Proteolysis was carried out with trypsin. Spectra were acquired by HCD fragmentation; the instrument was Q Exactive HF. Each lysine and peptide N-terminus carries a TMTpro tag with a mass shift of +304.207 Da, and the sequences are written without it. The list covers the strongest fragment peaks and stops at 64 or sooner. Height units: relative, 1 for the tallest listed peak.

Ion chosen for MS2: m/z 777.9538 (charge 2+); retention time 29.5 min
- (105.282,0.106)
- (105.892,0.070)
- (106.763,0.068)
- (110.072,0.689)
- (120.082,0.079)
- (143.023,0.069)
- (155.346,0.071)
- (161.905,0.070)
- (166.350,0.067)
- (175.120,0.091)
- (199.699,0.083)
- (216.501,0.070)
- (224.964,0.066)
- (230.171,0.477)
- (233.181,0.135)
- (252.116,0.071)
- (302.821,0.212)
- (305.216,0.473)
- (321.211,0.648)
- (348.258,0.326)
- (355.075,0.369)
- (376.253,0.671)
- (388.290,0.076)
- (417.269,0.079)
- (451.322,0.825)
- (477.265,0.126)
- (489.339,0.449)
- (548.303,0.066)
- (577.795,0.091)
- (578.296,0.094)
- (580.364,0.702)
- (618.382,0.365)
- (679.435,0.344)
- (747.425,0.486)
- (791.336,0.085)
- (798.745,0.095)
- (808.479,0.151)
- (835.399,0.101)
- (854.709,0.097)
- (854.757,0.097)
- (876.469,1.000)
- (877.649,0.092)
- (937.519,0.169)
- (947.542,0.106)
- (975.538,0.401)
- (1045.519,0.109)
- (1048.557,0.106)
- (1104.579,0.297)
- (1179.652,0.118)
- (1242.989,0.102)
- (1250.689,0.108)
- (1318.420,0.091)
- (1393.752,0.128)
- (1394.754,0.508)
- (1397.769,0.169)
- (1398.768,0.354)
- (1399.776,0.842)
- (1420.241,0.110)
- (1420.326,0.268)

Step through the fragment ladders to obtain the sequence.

The neutral mass of the precursor (m/z 777.9538, 2+) is 1553.893 Da.

y-ion series, C-terminus onward, starting at 19.018 (water plus a proton):
y1 451.322: +432.304 = K(+304.21)
y2 580.364: +129.042 = E
y3 679.435: +99.071 = V
y4 808.479: +129.044 = E
y5 937.519: +129.040 = E
y7 1179.652: +242.133 = maybe E + L/I; order not shown
MH+ exceeds the last y ion by 375.25, corresponding to A with the terminal +304.21

b ladder, read from the N-terminal end, beginning with a proton (1.007):
b1 376.253: +375.246 = A with the terminal +304.21
b2 489.339: +113.086 = L/I
b3 618.382: +129.043 = E
b4 747.425: +129.043 = E
b5 876.469: +129.044 = E
b6 975.538: +99.069 = V
b7 1104.579: +129.041 = E
Delta (MH+ - H2O - last b): 432.31 = K(+304.21)

Result: ALEEEVEK, 1553.880 Da (calculated). The steps do not tell L from I, so the letters chosen there are not shown by the ladders.

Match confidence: 0.99
Identified fragments: cleaved tag 305.216, a1 348.258, b1 376.253, y1 451.322, b2 489.339, y2 580.364, b3 618.382, y3 679.435, b4 747.425, y4 808.479, b5 876.469, y5 937.519, a6 947.542, b6 975.538, y6-H2O 1048.557, b7 1104.579, y7 1179.652